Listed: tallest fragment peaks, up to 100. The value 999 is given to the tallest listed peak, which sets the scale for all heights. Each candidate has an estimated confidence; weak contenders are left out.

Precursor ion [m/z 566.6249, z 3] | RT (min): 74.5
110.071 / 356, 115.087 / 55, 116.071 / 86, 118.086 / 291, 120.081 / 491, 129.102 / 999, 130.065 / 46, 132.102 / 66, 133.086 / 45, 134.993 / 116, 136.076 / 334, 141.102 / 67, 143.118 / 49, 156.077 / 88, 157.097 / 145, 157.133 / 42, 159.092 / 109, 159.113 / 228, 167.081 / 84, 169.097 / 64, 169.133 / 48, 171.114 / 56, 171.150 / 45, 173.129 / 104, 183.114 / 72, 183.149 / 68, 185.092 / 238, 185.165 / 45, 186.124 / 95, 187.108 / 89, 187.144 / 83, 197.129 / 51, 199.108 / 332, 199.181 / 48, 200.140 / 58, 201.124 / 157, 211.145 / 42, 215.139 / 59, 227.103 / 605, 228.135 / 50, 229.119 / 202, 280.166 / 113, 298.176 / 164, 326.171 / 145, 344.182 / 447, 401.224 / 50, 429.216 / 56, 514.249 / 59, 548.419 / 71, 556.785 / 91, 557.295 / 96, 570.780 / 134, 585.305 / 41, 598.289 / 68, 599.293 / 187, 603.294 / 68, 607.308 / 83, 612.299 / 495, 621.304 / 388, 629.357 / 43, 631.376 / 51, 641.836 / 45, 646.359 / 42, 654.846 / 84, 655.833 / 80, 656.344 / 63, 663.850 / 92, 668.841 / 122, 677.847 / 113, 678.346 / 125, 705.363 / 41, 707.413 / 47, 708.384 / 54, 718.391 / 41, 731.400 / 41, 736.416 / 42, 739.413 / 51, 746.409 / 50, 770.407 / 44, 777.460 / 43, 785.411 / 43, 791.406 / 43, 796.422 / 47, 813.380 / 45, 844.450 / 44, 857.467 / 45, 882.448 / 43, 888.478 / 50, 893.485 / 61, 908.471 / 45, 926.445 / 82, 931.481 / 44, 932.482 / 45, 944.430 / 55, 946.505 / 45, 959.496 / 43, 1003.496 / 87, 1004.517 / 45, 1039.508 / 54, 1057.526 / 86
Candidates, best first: {"PSIMKSLMDHTIPEV": "confident, 99%"}
Formula: C74H124N18O23S2 | Explained intensity: 33% | Cleavages seen: 8 of 14 | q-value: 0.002 | Order taken from the database: P1-S2, K5-D9, P13-E14
Fragment ions: Imm-H (110.07), y1 (118.09), a2 (157.10), b2-18 (167.08), b2 (185.09), y2-18 (229.12), b3-18 (280.17), b3 (298.18), y3-18 (326.17), y3 (344.18), a4 (401.22), b4 (429.22), b10^2 (570.78), b11-18^2 (612.30), b11^2 (621.30), b12-18^2 (668.84), b12^2 (677.85), b12^2 M+1 (678.35), b7-18 (739.41), b9 (1003.50)

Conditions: The study's record names Escherichia coli and Homo sapiens. Peptides analyzed as is, no protease digest. Spectra from Orbitrap Exploris 480, fragmentation method HCD.